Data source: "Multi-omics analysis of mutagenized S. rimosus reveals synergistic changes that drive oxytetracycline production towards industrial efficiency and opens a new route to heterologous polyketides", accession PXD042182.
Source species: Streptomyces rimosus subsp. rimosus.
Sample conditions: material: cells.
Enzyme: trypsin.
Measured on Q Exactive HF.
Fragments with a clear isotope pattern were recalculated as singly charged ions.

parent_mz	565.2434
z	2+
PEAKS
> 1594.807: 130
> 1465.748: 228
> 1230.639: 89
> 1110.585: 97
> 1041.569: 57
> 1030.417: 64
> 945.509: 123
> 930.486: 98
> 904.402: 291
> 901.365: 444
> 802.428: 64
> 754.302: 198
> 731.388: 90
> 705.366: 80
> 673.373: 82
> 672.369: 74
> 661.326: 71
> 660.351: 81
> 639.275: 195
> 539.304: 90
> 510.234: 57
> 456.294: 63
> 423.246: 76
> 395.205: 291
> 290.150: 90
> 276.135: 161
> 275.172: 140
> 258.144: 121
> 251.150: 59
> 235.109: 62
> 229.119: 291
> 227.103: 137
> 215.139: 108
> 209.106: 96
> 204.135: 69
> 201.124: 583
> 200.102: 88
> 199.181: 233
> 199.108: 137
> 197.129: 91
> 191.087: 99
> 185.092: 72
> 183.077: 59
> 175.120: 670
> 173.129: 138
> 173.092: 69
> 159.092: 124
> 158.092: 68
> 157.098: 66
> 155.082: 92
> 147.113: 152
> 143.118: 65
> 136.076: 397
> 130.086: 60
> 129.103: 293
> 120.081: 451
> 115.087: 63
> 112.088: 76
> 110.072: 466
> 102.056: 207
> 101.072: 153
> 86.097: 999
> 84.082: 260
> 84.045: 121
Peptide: VEFDEDGYR
P(correct): 0.99
PTMs: none | Calculated monoisotopic mass: 1128.4724 Da | Error: -0.1 ppm | From protein: N,N'-diacetyllegionaminic acid synthase (legI, A0ABY3Z0E1) | Organism: Streptomyces rimosus | Observed mass: 1128.472 Da | Residues the ladder does not order: G7-Y8
Peak annotations: 175.12 y1, 395.21 y3, 510.23 y4, 639.28 y5, 754.30 y6, 901.37 y7, 1030.42 y8, 229.12 b2, 158.09 y1-NH3, 201.12 a2, 84.05 imm. E-H2O, 102.06 imm. E, 112.09 imm. R-NH3, 120.08 imm. F, 136.08 imm. Y